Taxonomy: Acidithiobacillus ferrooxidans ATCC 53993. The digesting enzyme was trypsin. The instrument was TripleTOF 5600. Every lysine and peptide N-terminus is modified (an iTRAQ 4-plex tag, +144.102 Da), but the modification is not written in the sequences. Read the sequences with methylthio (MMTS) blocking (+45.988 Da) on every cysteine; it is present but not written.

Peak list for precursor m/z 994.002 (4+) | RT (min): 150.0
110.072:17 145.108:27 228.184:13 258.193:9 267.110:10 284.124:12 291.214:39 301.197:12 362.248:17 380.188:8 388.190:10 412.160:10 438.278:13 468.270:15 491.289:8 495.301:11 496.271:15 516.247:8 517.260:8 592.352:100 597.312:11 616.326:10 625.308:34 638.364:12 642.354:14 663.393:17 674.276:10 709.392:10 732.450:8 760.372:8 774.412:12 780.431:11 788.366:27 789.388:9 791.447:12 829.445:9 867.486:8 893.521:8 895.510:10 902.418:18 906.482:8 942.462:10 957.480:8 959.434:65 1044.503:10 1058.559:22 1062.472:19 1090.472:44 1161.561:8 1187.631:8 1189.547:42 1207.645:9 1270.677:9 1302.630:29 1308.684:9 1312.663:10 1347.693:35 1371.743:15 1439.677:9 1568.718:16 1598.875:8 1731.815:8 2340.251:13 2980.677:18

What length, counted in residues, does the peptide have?
31 residues long.

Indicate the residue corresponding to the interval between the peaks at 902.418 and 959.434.
They sit 57.016 apart, and that matches glycine (G) (residue mass 57.021).

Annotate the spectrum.
110.072 [immonium H] | 145.108 [whole tag] | 267.110 [internal-HE] | 291.214 [y1] | 380.188 [internal-LHE] | 438.278 [y2] | 468.270 [a3] | 495.301 [y3] | 496.271 [b3] | 592.352 [y4] | 597.312 [y10²⁺] | 625.308 [b4] | 663.393 [y5] | 760.372 [a5] | 774.412 [y6-NH3] | 788.366 [b5] | 791.447 [y6] | 902.418 [b6] | 906.482 [y7] | 959.434 [b7] | 1062.472 [a8] | 1090.472 [b8] | 1189.547 [b9] | 1302.630 [b10] | 1347.693 [y12] | 1439.677 [b11] | 1568.718 [b12] | 1731.815 [b13]

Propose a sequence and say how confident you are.
FGFEYNGMVLHEYYFAQLKPGSSIDQAPGFK [99%]

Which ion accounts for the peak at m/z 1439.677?
The peak at m/z 1439.677 comes from b11, that is, the first 11 residues (FGFEYNGMVLH), charge 1+.

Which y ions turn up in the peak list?
y1, y2, y3, y4, y5, y6, y7, y10 and y12.

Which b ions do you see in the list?
b3, b4, b5, b6, b7, b8, b9, b10, b11, b12 and b13.